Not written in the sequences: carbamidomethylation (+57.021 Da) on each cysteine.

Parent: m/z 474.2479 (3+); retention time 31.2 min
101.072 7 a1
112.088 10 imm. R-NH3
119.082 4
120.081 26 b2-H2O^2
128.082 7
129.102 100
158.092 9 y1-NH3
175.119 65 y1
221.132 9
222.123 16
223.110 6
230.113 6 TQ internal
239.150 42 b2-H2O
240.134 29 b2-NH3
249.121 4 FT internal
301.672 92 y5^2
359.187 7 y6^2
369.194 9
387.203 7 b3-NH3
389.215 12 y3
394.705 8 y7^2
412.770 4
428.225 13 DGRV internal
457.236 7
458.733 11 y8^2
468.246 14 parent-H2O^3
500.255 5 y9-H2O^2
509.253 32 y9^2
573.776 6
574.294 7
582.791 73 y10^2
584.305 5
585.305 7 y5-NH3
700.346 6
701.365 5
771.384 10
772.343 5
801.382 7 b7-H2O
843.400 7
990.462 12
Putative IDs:
  QKFTQADGRVDR | almost certain, 99%
Calculated mass: 1419.7219 Da; Precursor error: -0.0 ppm; Bond coverage: 8 of 11; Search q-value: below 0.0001; Protein match: Large ribosomal subunit protein bL31B (rpmE2, P66200); Position in protein: 61-72; Organism: Streptococcus pneumoniae

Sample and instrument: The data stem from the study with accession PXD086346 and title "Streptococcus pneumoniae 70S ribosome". The sample originates from Streptococcus pneumoniae TIGR4. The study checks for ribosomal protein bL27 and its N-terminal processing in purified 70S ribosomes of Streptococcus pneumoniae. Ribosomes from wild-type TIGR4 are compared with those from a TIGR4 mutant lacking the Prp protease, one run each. The sample: strain: TIGR4; material: purified 70S ribosome; extract: in-gel trypsin digest, three gel slices. The digesting enzyme was trypsin. Acquisition was done on Q Exactive HF.